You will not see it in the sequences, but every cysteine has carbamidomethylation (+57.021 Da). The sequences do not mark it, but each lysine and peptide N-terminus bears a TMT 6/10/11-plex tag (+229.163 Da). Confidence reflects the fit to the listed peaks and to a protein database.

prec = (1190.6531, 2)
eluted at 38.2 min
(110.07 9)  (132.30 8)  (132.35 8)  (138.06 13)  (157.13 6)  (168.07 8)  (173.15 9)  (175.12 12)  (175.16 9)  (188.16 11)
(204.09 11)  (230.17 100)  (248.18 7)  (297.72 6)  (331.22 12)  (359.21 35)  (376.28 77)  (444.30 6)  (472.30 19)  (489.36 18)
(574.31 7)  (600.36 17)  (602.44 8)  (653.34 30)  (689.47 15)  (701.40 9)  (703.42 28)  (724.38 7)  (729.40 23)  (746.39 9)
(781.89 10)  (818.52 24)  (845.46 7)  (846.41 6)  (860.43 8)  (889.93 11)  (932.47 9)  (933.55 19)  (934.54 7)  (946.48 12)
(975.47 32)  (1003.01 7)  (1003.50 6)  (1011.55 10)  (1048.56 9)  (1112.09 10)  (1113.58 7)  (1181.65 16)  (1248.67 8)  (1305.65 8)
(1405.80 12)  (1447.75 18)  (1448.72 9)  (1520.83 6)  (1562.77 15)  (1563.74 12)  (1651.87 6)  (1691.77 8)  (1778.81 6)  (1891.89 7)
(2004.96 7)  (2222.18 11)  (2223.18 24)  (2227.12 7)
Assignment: ELQEMDKDDESLIK
Probability correct: 0.99
Modified residues: only the fixed ones
Calculated monoisotopic mass: 2379.2812 Da
Error: +4.4 ppm
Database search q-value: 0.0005
Protein: Rho GDP-dissociation inhibitor 2 (ARHGDIB, P52566)
Taxon: Homo sapiens
Stretches of unproven order: none
Peak assignments:
y1 376.28
y2 489.36
y3 602.44
y4 689.47
y5 818.52
y6 933.55
y7 1048.56
y8^2 703.42
y9 1520.83
y13^2 1011.55
b1 359.21
b2 472.30
b3 600.36
b4 729.40
b5 860.43
b6 975.47
b8 1447.75
b8^2 724.38
b9 1562.77
b9^2 781.89
b10^2 846.41
b11^2 889.93
b12^2 946.48
b13^2 1003.01
a1 331.22
a2 444.30
a4 701.40
parent-H2O^2 1181.65
cleaved tag 230.17

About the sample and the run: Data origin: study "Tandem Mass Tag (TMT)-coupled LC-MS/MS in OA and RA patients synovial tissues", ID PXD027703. organism=Homo sapiens. Conditions of this sample: run type: fraction series; material: synovial tissue; mixed groups: rheumatoid arthritis pools and osteoarthritis pools; extract: high pH reversed-phase peptide fraction. Digested with trypsin. Instrument = Q Exactive; fragmentation = HCD.